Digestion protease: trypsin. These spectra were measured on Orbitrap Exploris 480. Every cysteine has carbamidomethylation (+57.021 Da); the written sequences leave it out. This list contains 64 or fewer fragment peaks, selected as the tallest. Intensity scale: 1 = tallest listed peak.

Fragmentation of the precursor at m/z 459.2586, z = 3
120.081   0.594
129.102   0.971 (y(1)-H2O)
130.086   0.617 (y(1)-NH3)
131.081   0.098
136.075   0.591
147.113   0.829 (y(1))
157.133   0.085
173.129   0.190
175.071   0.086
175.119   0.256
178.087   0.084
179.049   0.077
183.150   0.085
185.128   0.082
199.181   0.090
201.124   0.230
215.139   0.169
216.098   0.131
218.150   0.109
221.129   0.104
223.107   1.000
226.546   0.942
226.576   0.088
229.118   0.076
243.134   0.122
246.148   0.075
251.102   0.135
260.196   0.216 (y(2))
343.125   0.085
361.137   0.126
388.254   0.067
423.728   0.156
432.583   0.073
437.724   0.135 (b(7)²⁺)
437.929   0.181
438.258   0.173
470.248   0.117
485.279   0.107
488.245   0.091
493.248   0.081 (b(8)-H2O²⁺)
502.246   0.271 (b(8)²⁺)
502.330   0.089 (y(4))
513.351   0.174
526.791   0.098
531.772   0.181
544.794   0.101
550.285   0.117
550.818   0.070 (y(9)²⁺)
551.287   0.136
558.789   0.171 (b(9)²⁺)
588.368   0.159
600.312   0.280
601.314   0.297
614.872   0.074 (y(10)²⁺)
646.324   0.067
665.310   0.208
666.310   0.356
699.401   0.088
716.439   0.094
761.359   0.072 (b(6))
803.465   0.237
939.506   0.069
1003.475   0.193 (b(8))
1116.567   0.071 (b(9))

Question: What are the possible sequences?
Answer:
#1 M(ox)KREEALELLK (high)